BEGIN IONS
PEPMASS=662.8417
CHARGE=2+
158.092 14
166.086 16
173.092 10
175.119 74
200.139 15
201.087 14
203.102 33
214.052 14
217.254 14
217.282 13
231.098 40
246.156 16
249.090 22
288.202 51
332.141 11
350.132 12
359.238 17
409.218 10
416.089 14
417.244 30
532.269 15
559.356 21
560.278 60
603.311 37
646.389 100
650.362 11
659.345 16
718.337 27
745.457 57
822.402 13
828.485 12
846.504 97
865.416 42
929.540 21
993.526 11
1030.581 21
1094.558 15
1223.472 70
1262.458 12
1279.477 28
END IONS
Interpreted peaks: y1 +R = 175.119, y2 +I = 288.202, y3 +A = 359.238, y5 +SL = 559.356, y6 +S = 646.389, y7 +V = 745.457, y8 +T = 846.504, b2 +TE = 231.098, b3 +T = 332.141, y1-NH3 = 158.092, y8-H2O = 828.485, y9-CH4SO = 929.540, y11-H2O++ = 603.311, a2 = 203.102, int. TM(+15.99) = 249.090
First choice: TETM(+15.99)TVSSLAIR [99%]
Elemental formula: C54H97N15O21S | Calculated monoisotopic mass: 1323.6704 Da | Precursor mass error: -1.2 ppm | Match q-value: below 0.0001 | Protein's organism: Homo sapiens | Measured neutral mass: 1323.669 Da

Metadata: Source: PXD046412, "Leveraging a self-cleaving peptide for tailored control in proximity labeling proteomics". Species of origin: Homo sapiens. Recorded for this sample: material: cells; extract: streptavidin pull-down of biotinylated proteins. The proteins had been digested by trypsin. MS/MS acquired on Q Exactive HF. These are deconvoluted peaks, so an ion of higher charge, the precursor included, can appear at its 1+ m/z.